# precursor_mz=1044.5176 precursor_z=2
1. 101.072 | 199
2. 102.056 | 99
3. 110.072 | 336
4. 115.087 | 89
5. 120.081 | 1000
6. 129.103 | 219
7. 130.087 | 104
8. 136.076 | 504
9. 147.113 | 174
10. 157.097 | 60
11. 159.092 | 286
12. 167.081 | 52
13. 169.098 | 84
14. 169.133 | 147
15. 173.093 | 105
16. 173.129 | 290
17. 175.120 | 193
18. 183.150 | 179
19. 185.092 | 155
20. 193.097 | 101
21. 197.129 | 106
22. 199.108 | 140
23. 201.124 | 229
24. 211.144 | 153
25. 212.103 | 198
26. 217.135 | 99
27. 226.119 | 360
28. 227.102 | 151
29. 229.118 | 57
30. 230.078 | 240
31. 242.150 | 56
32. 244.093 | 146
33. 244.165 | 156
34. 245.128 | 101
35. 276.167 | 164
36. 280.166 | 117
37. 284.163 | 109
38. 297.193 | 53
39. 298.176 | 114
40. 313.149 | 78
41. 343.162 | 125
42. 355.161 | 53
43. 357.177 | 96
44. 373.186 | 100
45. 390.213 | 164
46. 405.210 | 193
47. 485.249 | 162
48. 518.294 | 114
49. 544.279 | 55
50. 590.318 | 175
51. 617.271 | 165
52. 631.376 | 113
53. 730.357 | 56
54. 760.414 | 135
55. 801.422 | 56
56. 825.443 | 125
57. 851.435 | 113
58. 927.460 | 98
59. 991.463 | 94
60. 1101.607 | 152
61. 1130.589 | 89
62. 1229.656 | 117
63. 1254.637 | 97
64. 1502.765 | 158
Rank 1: DNLNESWQDLLELIETR
Certainty: 99%
Close rivals: -
PTMs: none
Elemental formula: C90H142N24O33
Theoretical neutral mass: 2087.0171 Da
Intensity explained: 23%
Cleavages seen: 11 of 16
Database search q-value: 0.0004
Neutral mass: 2087.021 Da
Peaks accounted for:
159.09,immonium W
230.08,b(2)
101.07,immonium Q
405.21,y(3)
175.12,y(1)
276.17,y(2)
1502.77,y(12)
1101.61,y(9)
760.41,y(6)
343.16,b(3)
1229.66,y(10)
518.29,y(4)
631.38,y(5)
102.06,immonium E

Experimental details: This one is from Drosophila melanogaster. Proteins were subjected to digestion with trypsin. MS instrument: Q Exactive | fragmentation: HCD.